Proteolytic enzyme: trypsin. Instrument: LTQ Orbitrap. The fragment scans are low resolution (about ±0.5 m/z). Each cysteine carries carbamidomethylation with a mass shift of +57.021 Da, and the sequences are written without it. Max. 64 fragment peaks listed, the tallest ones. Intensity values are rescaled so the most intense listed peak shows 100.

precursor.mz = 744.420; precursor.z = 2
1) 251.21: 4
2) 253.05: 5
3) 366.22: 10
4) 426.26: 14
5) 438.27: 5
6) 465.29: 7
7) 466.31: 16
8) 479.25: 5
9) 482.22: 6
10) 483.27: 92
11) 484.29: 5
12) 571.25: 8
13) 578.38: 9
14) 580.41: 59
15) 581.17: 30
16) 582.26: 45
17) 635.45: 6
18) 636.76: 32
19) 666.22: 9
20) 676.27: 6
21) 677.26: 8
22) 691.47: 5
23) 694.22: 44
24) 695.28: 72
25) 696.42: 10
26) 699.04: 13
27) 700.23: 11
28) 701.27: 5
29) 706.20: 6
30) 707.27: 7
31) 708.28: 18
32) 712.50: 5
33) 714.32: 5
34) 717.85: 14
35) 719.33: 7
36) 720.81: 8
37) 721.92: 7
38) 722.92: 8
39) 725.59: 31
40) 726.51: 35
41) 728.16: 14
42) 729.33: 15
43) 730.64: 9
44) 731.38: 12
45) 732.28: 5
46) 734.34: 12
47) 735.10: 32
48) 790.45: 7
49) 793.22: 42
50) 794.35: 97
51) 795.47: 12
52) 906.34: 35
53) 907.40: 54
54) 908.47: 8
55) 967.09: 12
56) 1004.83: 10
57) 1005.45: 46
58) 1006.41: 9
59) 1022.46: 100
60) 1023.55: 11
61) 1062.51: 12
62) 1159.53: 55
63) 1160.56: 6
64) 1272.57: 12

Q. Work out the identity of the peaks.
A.
- y4+, 426.26
- a4+, 438.27
- y5+, 483.27
- y5+ 13C, 484.29
- y11-H2O++, 571.25
- y11++, 580.41
- y6+, 582.26
- y12++, 636.76
- a6+, 666.22
- b6-H2O+, 676.27
- b6+, 694.22
- y7+, 695.28
- y7+ 13C, 696.42
- precursor-H2O++, 735.10
- b7+, 793.22
- y8+, 794.35
- y8+ 13C, 795.47
- b8+, 906.34
- y9+, 907.40
- y9+ 13C, 908.47
- b9+, 1005.45
- b9+ 13C, 1006.41
- y10+, 1022.46
- y10+ 13C, 1023.55
- b10+, 1062.51
- y11+, 1159.53
- y11+ 13C, 1160.56
- y12+, 1272.57

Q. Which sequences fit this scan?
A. SQIHDIVLVGGSTR(+6)
Estimated probability: 99%

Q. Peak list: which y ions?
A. y4, y5, y6, y7, y8, y9, y10, y11 and y12.

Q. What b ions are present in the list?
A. b6, b7, b8, b9 and b10.

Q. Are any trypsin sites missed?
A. None present.

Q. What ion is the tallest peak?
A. The peak at m/z 1022.46 is the ion y10+, which here means the last 10 residues (DIVLVGGSTR), charge 1+.